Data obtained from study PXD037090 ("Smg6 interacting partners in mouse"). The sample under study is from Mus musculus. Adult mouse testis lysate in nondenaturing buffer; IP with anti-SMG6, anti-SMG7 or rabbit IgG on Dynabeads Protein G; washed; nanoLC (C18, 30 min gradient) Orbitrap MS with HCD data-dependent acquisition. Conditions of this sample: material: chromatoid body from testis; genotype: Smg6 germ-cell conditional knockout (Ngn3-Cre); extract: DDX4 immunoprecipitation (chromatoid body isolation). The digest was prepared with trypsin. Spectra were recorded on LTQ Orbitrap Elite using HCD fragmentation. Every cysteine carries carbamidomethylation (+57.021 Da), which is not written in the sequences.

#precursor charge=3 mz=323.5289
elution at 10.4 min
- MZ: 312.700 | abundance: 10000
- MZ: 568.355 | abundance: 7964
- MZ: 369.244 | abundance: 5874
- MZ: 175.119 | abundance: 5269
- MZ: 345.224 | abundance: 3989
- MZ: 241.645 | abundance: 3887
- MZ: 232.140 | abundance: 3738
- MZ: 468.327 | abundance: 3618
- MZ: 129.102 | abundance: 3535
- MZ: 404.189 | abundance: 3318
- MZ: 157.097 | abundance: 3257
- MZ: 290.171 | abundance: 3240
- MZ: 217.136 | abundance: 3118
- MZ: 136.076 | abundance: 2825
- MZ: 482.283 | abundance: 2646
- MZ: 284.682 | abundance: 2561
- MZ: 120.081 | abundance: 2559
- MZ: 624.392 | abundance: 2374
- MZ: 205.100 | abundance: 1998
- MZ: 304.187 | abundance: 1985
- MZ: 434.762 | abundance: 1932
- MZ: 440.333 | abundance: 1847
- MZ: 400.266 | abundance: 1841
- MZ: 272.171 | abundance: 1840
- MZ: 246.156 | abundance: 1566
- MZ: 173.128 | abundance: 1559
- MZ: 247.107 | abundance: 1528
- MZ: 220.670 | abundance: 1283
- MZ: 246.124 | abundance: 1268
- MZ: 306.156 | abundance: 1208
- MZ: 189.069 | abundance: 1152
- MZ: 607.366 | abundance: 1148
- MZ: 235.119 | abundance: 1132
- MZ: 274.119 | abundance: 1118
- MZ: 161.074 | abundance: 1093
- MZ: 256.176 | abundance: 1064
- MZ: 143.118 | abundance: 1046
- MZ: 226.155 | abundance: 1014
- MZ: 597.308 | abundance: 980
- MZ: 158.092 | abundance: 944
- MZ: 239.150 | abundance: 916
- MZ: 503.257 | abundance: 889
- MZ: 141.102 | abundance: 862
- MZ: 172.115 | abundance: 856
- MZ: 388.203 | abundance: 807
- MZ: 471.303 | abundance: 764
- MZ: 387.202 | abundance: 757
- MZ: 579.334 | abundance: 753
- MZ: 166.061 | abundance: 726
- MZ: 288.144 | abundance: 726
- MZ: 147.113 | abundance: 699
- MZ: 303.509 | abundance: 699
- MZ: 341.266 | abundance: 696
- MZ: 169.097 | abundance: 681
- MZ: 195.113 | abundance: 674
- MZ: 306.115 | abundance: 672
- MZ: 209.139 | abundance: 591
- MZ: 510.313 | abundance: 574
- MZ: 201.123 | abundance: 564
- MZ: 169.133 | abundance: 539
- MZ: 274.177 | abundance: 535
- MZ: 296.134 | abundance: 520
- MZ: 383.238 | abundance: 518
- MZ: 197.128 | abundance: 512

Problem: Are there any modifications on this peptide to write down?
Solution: No, none.

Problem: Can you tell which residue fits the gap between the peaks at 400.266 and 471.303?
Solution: gap=71.037; residue=alanine (A); residue mass=71.037

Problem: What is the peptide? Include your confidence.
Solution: VGMIPAPKR [99%]

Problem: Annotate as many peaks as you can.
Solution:
a2	129.102
b2	157.097
y1-17	158.092
y1	175.119
y5^2	284.682
y3-17	383.238
y3	400.266
y4	471.303
y5	568.355

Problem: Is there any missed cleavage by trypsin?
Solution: 1: after K8.

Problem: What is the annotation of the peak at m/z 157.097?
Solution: Ion: b2. m/z: 157.097. Corresponds to the first 2 residues (VG), charge 1+.